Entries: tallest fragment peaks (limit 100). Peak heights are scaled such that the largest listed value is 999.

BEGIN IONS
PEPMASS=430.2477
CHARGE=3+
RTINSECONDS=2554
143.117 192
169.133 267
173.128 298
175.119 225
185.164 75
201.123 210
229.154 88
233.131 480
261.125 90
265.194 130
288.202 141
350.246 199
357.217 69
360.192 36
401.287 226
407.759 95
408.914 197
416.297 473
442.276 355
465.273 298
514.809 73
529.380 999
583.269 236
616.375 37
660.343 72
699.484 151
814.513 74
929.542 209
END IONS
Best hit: M[+15.9949]LVDDGILLRK
Assignment confidence: 99%
Mods: oxidation on M1 | Formula: C56H101N15O17S | Monoisotopic mass: 1287.7221 Da | Error: -0.6 ppm | Matched intensity: 62% | Backbone bonds with an ion: 6 of 10 | Precursor neutral mass: 1287.721 Da | Residues whose order the peaks leave open: M1-L2, G6-I7, L9-K11
Interpreted peaks: [(233.131, "a2"), (261.125, "b2"), (265.194, "y4 2+"), (350.246, "y6 2+"), (360.192, "b3"), (407.759, "y7 2+"), (408.914, "parent-CH4SO 3+"), (416.297, "y3"), (465.273, "y8 2+"), (514.809, "y9 2+"), (529.380, "y4"), (583.269, "b6-CH4SO"), (699.484, "y6"), (814.513, "y7"), (929.542, "y8")]

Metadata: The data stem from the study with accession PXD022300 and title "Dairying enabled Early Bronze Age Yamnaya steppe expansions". Sample conditions: organism: Homo sapiens; material: dental calculus (ancient). Enzyme: trypsin. Instrument | Q Exactive HF.